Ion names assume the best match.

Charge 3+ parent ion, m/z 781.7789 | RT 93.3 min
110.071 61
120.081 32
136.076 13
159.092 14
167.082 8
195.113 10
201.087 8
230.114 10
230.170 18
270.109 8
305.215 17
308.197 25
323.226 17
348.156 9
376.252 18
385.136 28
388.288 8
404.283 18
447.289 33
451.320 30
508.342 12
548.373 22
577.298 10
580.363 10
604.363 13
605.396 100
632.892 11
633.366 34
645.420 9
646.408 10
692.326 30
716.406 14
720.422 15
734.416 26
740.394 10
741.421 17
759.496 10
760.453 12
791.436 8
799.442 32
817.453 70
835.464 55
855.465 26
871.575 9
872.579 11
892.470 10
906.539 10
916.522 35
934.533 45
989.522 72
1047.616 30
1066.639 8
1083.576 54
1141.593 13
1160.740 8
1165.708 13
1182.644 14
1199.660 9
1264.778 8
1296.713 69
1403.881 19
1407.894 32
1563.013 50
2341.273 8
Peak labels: [(451.320, "y1"), (508.342, "y2"), (605.396, "y3"), (720.422, "y4"), (892.470, "y6"), (989.522, "y7"), (1199.660, "y9"), (1296.713, "y10"), (376.252, "b1"), (447.289, "b2"), (633.366, "b3"), (734.416, "b4"), (835.464, "b5"), (934.533, "b6"), (1047.616, "b7"), (1182.644, "y9-NH3"), (716.406, "b4-H2O"), (817.453, "b5-H2O"), (916.522, "b6-H2O"), (906.539, "a6"), (195.113, "internal PP"), (270.109, "internal PGD"), (308.197, "internal LPP"), (385.136, "internal PGDD"), (577.298, "internal PPLPGD"), (159.092, "Imm-W"), (305.215, "tag ion")]
Sequence: [TMTpro]-AAWTTVLPPLPGDDPGK[TMTpro], 0.98
Calculated monoisotopic mass: 2342.3131 Da
Residues whose order the peaks leave open: P9-L10, G12-D13

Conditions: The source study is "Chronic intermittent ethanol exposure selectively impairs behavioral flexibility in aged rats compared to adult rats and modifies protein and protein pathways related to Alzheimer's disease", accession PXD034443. The sample derives from Rattus norvegicus. Sample conditions: material: hippocampus; time: young adult (8 weeks old at start); tmt mix: ethanol gavage and water gavage rats; fraction: 11. Enzyme: trypsin. Spectra from Q Exactive HF.